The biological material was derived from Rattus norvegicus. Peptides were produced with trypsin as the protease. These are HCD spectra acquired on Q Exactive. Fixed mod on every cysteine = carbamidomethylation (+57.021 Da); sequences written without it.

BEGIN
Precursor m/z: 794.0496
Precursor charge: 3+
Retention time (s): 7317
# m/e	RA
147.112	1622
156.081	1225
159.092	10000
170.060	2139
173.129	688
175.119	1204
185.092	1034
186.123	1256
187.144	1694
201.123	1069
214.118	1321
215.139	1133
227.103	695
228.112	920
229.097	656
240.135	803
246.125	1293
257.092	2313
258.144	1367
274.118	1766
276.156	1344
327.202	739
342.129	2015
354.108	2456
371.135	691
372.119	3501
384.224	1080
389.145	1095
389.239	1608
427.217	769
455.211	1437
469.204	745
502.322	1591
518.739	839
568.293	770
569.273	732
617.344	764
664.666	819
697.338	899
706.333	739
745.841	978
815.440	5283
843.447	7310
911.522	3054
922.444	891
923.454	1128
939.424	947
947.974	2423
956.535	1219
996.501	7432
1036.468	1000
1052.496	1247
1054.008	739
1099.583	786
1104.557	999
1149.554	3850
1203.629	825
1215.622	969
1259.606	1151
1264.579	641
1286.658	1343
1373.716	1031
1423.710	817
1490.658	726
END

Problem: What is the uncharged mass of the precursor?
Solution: Computed: 2379.127 Da. Method: (m/z − 1.00728) × 3.

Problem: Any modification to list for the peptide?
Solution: Nope.

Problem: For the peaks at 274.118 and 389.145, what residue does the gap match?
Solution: Gap 115.027: aspartate (D), residue mass 115.027.

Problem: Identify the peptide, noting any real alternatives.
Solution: WSDPPTCLHACVIPEDILEK
Conf.: confident

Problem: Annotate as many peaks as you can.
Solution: 159.092 [Imm-W], 996.501 [y17++], 843.447 [y7], 947.974 [y16++], 342.129 [int PED], 274.118 [b2], 147.112 [y1], 389.239 [y3], 502.322 [y4], 455.211 [int IPED], 258.144 [y2-H2O], 276.156 [y2], 1286.658 [y11], 246.125 [a2], 956.535 [y8], 389.145 [b3], 1215.622 [y10], 697.338 [int PEDILE], 664.666 [y17+++], 1423.710 [y12], 568.293 [int PEDIL], 617.344 [y5], 706.333 [int PPTCLH], 1054.008 [y18++], 569.273 [int PPTCL], 227.103 [int PE], 371.135 [b3-H2O]